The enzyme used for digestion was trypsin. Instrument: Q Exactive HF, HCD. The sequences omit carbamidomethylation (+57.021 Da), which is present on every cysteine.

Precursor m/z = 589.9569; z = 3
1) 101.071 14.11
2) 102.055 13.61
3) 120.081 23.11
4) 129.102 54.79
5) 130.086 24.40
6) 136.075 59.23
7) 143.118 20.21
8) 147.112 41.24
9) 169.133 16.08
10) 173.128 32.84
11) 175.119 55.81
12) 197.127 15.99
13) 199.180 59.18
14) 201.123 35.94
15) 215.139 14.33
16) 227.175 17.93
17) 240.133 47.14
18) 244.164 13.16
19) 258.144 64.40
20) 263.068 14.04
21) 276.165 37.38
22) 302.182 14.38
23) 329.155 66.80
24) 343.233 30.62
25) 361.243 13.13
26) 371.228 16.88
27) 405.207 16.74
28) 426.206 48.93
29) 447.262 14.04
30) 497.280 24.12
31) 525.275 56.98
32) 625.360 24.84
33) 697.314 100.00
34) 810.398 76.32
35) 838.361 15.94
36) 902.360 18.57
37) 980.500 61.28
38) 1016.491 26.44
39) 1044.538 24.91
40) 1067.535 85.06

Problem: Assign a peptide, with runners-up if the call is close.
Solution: RGDPVM[Oxidation]DDLQYTTLK (99%)

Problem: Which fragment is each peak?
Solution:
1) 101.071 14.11 imm. Q
2) 102.055 13.61 n/a
3) 120.081 23.11 n/a
4) 129.102 54.79 y1-18
5) 130.086 24.40 y1-17
6) 136.075 59.23 imm. Y
7) 143.118 20.21 n/a
8) 147.112 41.24 y1
9) 169.133 16.08 n/a
10) 173.128 32.84 n/a
11) 175.119 55.81 n/a
12) 197.127 15.99 n/a
13) 199.180 59.18 n/a
14) 201.123 35.94 n/a
15) 215.139 14.33 n/a
16) 227.175 17.93 n/a
17) 240.133 47.14 n/a
18) 244.164 13.16 n/a
19) 258.144 64.40 n/a
20) 263.068 14.04 n/a
21) 276.165 37.38 n/a
22) 302.182 14.38 n/a
23) 329.155 66.80 b3
24) 343.233 30.62 y3-18
25) 361.243 13.13 y3
26) 371.228 16.88 n/a
27) 405.207 16.74 n/a
28) 426.206 48.93 b4
29) 447.262 14.04 n/a
30) 497.280 24.12 a5
31) 525.275 56.98 b5
32) 625.360 24.84 n/a
33) 697.314 100.00 n/a
34) 810.398 76.32 n/a
35) 838.361 15.94 b8-64
36) 902.360 18.57 b8
37) 980.500 61.28 n/a
38) 1016.491 26.44 n/a
39) 1044.538 24.91 n/a
40) 1067.535 85.06 n/a
Further peaks fit a co-eluting peptide: ISGLIYEETR/2 at m/z 590.82, with 175.119 y1, 201.123 b2, 258.144 b3, 276.165 y2, 371.228 b4, 405.207 y3, 697.314 y5, 810.398 y6, 980.500 y8, 1067.535 y9